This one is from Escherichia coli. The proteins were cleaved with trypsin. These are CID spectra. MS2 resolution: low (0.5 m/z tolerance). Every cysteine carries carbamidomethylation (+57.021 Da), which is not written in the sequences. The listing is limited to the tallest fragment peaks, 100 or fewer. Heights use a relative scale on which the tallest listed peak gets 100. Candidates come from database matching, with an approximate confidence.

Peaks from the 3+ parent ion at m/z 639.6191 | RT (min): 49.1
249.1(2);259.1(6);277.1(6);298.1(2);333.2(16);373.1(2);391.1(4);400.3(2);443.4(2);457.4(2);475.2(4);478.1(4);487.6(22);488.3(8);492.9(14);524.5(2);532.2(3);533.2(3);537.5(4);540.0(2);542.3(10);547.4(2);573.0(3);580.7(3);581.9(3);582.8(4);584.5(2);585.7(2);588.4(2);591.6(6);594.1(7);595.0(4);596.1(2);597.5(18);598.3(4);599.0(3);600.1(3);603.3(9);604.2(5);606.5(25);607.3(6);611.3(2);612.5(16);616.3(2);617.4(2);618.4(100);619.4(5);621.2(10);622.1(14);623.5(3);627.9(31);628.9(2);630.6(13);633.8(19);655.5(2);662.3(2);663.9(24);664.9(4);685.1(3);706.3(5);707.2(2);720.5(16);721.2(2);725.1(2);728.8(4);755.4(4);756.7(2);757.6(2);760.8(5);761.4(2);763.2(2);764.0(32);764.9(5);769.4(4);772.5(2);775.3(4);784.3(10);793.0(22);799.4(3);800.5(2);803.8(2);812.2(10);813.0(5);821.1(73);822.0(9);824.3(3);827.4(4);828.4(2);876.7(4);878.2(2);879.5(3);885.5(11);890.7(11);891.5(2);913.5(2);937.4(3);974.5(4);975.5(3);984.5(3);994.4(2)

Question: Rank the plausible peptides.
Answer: M[+15.9949]ENSLDQVANHEAEWK (secure)

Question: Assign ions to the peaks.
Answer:
ion	m/z
a2	249.1
b2	277.1
y2	333.2
b3	391.1
b4	478.1
y8++	492.9
y9++	542.3
y10-H2O++	597.5
y10++	606.5
b11++	627.9
precursor-H2O+++	633.8
y5	662.3
y11++	663.9
b6	706.3
b6 M+1	707.2
y12++	720.5
y13++	764.0
b14-NH3++ or b14-H2O++	784.3
b14++	793.0
y6	799.4
y6 M+1	800.5
y14++	821.1
y15++	885.5
y7	913.5
y8	984.5

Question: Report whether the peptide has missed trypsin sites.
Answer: Missed sites: 0.

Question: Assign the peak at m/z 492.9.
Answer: m/z: 492.9 | Ion: y8++ | Description: the last 8 residues (ANHEAEWK), charge 2+